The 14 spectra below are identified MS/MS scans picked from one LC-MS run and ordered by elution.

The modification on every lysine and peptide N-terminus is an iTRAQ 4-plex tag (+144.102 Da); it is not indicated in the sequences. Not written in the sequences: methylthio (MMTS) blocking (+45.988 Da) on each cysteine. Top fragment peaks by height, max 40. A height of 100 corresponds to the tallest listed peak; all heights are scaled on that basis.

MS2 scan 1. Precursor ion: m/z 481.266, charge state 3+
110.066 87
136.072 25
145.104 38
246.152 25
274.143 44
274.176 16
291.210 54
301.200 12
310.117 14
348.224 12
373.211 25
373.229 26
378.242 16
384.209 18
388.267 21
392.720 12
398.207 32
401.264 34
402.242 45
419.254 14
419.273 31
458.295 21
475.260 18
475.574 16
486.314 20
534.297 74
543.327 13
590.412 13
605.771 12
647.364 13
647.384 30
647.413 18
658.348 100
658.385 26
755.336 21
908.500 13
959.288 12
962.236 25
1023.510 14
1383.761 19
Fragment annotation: 246.152 = a1 | 291.210 = y1 | 384.209 = y5-17^2 | 392.720 = y5^2 | 398.207 = b6^2 | 401.264 = y2-18 | 402.242 = y2-17 | 419.273 = y2 | 475.260 = parent-18^3 | 486.314 = b3 | 534.297 = y3 | 543.327 = b4 | 647.384 = y4 | 658.348 = b5 | 908.500 = b7 | 1023.510 = b8
Proposed sequence: EVLGDHIDQK
Conf.: confident, 99%

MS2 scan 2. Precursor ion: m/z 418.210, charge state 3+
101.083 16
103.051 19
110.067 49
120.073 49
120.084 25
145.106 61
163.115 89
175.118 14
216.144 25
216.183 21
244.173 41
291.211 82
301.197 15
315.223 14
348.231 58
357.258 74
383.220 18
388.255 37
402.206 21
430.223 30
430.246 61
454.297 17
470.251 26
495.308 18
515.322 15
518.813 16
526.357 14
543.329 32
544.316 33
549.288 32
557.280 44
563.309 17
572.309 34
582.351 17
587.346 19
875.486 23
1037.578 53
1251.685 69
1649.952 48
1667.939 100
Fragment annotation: 175.118 = y1 | 216.144 = b1 | 383.220 = y3 | 402.206 = b3 | 470.251 = y4 | 549.288 = b4 | 557.280 = y5
Proposed sequence: AGEFFSSAHR
Conf.: fairly confident, 90%

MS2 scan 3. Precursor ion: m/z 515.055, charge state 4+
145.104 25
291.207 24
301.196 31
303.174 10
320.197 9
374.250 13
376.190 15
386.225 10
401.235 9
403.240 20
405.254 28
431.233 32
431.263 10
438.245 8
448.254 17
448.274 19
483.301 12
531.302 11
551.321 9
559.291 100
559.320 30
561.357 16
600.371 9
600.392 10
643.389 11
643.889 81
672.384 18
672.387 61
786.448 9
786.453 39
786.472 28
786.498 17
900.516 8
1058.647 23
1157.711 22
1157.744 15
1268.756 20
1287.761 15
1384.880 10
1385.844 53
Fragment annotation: 303.174 = b2 | 403.240 = a3 | 405.254 = y2 | 431.233 = b3 | 559.291 = b4 | 561.357 = y4 | 643.889 = y9^2 | 672.384 = b5 | 786.453 = y6 | 1058.647 = y7 | 1157.711 = y8 | 1268.756 = y9-18 | 1385.844 = y10
Proposed sequence: TGQQLVEVKPQGVNK
Conf.: confident, 99%

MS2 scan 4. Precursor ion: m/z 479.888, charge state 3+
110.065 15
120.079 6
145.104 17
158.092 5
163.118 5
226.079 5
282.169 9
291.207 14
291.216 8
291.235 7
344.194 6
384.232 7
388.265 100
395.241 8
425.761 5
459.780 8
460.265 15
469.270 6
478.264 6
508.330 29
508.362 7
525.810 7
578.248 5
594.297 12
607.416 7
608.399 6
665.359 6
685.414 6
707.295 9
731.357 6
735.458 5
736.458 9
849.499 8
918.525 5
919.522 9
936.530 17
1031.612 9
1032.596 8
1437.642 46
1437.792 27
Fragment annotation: 120.079 = F immonium | 158.092 = y1-17 | 578.248 = b4 | 594.297 = y5 | 707.295 = b5 | 731.357 = y6 | 1437.642 = parent
Proposed sequence: IGCNEHNFASR
Conf.: fairly confident, 90%

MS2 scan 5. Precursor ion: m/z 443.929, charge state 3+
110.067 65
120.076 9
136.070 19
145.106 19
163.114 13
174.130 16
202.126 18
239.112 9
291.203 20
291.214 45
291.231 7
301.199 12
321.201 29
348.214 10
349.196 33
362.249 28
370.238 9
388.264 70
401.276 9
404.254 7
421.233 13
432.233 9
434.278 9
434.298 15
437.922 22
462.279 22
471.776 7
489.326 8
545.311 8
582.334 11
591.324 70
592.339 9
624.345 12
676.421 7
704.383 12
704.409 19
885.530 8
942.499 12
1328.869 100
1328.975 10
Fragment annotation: 110.067 = H immonium | 202.126 = b1 | 239.112 = internal HT | 291.214 = y1 | 321.201 = a2 | 349.196 = b2 | 370.238 = y5^2 | 388.264 = y2 | 421.233 = b6^2 | 434.278 = a3 | 437.922 = parent-18^3 | 462.279 = b3 | 591.324 = b4 | 704.409 = b5 | 942.499 = b7
Proposed sequence: GFLEIHTPK
Conf.: confident, 99%

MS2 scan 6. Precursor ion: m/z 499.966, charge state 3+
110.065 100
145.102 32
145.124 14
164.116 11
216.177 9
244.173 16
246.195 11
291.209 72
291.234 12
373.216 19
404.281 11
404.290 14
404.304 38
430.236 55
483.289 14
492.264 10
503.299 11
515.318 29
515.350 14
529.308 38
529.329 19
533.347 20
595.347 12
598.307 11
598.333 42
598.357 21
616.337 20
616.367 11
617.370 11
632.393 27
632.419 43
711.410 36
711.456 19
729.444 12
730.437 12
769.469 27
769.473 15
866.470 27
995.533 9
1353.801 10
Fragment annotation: 373.216 = b2 | 404.304 = y2 | 430.236 = b3 | 483.289 = b8^2 | 529.308 = b4 | 533.347 = y3 | 595.347 = b10-18^2 | 598.333 = b5-18 | 616.337 = b5 | 632.419 = y4 | 711.410 = b6-18 | 769.469 = y5 | 866.470 = b7
Proposed sequence: VEGVSLHVELK
Conf.: confident, 99%

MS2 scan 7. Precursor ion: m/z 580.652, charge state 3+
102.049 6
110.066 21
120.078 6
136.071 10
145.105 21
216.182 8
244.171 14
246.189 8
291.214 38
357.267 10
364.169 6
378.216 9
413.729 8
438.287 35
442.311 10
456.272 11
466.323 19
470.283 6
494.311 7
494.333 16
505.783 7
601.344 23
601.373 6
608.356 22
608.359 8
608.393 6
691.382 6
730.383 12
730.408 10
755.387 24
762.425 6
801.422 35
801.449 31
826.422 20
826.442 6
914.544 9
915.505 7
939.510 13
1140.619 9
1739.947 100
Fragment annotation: 120.078 = F immonium | 216.182 = a1 | 291.214 = y1 | 357.267 = b2 | 413.729 = b6^2 | 438.287 = y2 | 466.323 = a3 | 494.311 = b3 | 505.783 = b8^2 | 601.344 = y3 | 608.359 = b4 | 730.383 = y4 | 755.387 = b5 | 801.422 = y5 | 826.442 = b6 | 939.510 = b7
Proposed sequence: VLHNM(+15.99)AIAEYFK
Conf.: confident, 99%

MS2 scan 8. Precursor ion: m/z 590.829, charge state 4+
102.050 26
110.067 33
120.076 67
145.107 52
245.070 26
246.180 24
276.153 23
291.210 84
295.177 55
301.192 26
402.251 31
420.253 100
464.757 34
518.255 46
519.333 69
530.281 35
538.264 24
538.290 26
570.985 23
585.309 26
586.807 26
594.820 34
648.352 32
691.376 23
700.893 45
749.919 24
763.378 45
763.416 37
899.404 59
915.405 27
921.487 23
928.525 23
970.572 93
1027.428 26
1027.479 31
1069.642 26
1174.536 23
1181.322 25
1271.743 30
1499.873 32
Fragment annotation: 145.107 = whole tag | 291.210 = y1 | 402.251 = y2-18 | 420.253 = y2 | 519.333 = y3 | 648.352 = y4 | 691.376 = b10-18^2 | 749.919 = b11^2 | 763.378 = y5 | 921.487 = b14^2 | 970.572 = b6 | 1069.642 = b7
Proposed sequence: LKPVEDVNSEVVDEVEK
Conf.: fairly confident, 90%

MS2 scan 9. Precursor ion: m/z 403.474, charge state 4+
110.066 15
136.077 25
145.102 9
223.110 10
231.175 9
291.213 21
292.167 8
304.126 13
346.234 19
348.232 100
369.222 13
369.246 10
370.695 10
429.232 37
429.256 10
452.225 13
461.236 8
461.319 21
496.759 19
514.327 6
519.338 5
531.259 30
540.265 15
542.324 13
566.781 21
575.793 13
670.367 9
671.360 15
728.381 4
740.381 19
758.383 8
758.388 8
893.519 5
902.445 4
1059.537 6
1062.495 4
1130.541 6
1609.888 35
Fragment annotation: 136.077 = Y immonium | 291.213 = y1 | 348.232 = y2 | 370.695 = b5-18^2 | 429.232 = b2 | 452.225 = b6-18^2 | 461.236 = b6^2 | 461.319 = y3 | 496.759 = b7^2 | 514.327 = a3 | 531.259 = b8-18^2 | 540.265 = b8^2 | 542.324 = b3 | 566.781 = b9-18^2 | 575.793 = b9^2 | 671.360 = b4 | 740.381 = b5-18 | 758.388 = b5
Proposed sequence: FHLESYASALGK
Conf.: confident, 99%

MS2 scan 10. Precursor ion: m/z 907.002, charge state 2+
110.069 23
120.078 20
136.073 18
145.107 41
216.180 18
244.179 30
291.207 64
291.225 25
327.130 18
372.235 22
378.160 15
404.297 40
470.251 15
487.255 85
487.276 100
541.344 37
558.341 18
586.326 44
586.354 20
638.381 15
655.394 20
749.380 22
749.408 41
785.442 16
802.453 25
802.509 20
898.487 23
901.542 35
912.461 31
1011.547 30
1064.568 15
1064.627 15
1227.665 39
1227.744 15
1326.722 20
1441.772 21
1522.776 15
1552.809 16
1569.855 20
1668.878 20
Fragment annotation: 110.069 = H immonium | 216.180 = a1 | 244.179 = b1 | 327.130 = internal YY | 372.235 = b2 | 404.297 = y2 | 487.255 = b3 | 586.326 = b4 | 638.381 = y4-17 | 655.394 = y4 | 749.408 = b5 | 785.442 = y5-17 | 802.453 = y5 | 898.487 = parent-17^2 | 901.542 = y6 | 912.461 = b6 | 1011.547 = b7 | 1227.665 = y8 | 1326.722 = y9 | 1441.772 = y10 | 1522.776 = b11 | 1552.809 = y11-17
Proposed sequence: VQDVYYVFNHLK
Conf.: confident, 99%

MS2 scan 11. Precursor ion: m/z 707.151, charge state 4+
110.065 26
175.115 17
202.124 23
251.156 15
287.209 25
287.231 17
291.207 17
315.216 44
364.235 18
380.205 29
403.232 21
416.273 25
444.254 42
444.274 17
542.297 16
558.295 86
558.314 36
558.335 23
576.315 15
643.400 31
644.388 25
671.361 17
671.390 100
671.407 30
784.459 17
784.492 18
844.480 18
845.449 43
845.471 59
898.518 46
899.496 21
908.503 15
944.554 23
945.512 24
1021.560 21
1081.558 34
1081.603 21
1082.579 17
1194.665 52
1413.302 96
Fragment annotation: 315.216 = b2 | 364.235 = internal LHL | 403.232 = y3 | 444.254 = b3 | 558.295 = b4 | 671.390 = b5 | 784.459 = b6 | 845.449 = y7 | 898.518 = b7 | 899.496 = y15-17^2 | 1021.560 = y17^2 | 1081.558 = y9 | 1194.665 = y10 | 1413.302 = parent^2
Proposed sequence: GIENLINLQELHLIHVSNQLVER
Conf.: fairly confident, 90%

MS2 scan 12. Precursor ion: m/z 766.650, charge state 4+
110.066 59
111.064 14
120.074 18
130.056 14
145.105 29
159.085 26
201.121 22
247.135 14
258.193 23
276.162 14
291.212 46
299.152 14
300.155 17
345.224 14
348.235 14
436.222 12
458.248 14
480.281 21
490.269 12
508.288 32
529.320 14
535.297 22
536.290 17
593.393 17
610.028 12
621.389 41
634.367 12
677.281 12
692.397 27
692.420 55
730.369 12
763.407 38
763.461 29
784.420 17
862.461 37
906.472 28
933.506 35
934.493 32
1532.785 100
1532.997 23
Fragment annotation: 258.193 = b1 | 300.155 = internal AVE | 345.224 = b2 | 436.222 = y4 | 458.248 = y9-18^2 | 490.269 = b3-18 | 508.288 = b3 | 535.297 = y5 | 621.389 = b4 | 634.367 = y6 | 692.420 = b5 | 763.407 = y7 | 763.461 = b6 | 862.461 = y8 | 933.506 = y9
Proposed sequence: LSYLAALHGVDM(+15.99)SWAAFHAVEVVSSSR
Conf.: fairly confident, 90%

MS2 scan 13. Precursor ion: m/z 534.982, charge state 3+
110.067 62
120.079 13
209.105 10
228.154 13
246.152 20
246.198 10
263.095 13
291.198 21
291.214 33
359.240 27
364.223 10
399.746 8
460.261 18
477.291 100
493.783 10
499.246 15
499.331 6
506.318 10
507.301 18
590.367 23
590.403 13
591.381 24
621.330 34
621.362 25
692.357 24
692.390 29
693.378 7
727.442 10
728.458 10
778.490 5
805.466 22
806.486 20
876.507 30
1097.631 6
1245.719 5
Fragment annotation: 120.079 = F immonium | 209.105 = internal AH | 246.152 = b1 | 291.214 = y1 | 359.240 = b2 | 364.223 = y4^2 | 399.746 = y5^2 | 460.261 = y2-17 | 477.291 = y2 | 506.318 = b3 | 590.367 = y3 | 621.330 = b4 | 727.442 = y4 | 805.466 = b6 | 876.507 = b7 | 1097.631 = y8
Proposed sequence: TIFDALAHLWK
Conf.: confident, 99%

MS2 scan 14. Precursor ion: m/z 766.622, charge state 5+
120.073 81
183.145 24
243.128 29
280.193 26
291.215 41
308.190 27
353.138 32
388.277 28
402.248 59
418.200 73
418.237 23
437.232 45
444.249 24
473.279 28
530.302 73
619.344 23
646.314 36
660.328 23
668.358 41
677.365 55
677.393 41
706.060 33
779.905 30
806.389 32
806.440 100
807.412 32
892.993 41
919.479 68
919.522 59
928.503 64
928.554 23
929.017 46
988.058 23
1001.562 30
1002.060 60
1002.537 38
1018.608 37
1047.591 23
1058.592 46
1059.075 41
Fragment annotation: 402.248 = y4 | 418.200 = b3 | 473.279 = y5 | 530.302 = y6 | 619.344 = b14^3 | 646.314 = b5 | 668.358 = b15^3 | 677.365 = y7 | 706.060 = b16^3 | 779.905 = b11^2 | 892.993 = b13^2 | 928.503 = b14^2 | 1058.592 = b16^2
Proposed sequence: ASDLDKEERPEILAFLPPIEGTTVLEFGAGIGR
Conf.: fairly confident, 90%

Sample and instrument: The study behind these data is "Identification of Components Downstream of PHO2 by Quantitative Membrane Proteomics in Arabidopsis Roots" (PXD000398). Biological source: Arabidopsis thaliana. Sample conditions: material: root; fraction: SCX fraction 48. Cleavage enzyme: trypsin. Recorded on TripleTOF 5600.